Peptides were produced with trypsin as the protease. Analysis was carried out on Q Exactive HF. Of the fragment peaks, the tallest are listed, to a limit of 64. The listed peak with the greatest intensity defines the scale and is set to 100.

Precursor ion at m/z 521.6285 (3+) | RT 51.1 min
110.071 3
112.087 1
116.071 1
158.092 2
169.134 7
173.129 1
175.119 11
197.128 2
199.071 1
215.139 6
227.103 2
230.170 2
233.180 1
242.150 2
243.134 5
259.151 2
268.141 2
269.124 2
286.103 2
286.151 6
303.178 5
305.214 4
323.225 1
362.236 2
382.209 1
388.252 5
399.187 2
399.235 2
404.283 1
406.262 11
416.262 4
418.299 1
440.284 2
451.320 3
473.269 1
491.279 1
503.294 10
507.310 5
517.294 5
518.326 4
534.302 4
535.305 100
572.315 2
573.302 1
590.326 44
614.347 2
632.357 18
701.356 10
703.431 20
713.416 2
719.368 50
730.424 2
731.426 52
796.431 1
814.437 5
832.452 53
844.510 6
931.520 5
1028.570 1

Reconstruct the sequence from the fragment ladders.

Since the precursor at m/z 521.6285 has charge 3+, its neutral mass is 1561.864 Da.

From a start of water plus a proton (19.018), the y ions read from the C-terminal end:
y1 175.119: +156.101 = R
y2 303.178: +128.059 = Q
y3 416.262: +113.084 = L/I
y4 503.294: +87.032 = S
y5 590.326: +87.032 = S
y6 719.368: +129.042 = E
y7 832.452: +113.084 = L/I
y8 931.520: +99.068 = V
y9 1028.570: +97.050 = P
Final y -> MH+: 534.30 = a gap consistent with E + T, or M + V, after taking off the terminal +304.21

Starting from a proton (1.007), the b series reads from the N-terminus:
b1 406.262: +405.255 = T with the terminal +304.21
b2 535.305: +129.043 = E
b3 632.357: +97.052 = P
b4 731.426: +99.069 = V
b5 844.510: +113.084 = L/I

Answer: the peptide is (tmtpro)-TEPVLESSLQR, with calculated mass 1561.864 Da. Note that the steps do not separate L from I.

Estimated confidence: secure, 99%
Fragment annotation:
| m/z | ion |
|---|---|
| 112.087 | immonium R-NH3 |
| 158.092 | y1-NH3 |
| 169.134 | internal PV-CO |
| 175.119 | y1 |
| 197.128 | internal PV |
| 215.139 | internal LE-CO |
| 227.103 | internal EP |
| 242.150 | internal LQ |
| 243.134 | internal LE |
| 286.151 | y2-NH3 |
| 303.178 | y2 |
| 305.214 | tag ion |
| 399.235 | y3-NH3 |
| 406.262 | b1 |
| 416.262 | y3 |
| 503.294 | y4 |
| 507.310 | a2 |
| 517.294 | b2-H2O |
| 535.305 | b2 |
| 572.315 | y5-H2O |
| 573.302 | y5-NH3 |
| 590.326 | y5 |
| 614.347 | b3-H2O |
| 632.357 | b3 |
| 701.356 | y6-H2O |
| 703.431 | a4 |
| 713.416 | b4-H2O |
| 719.368 | y6 |
| 731.426 | b4 |
| 814.437 | y7-H2O |
| 832.452 | y7 |
| 844.510 | b5 |
| 931.520 | y8 |
| 1028.570 | y9 |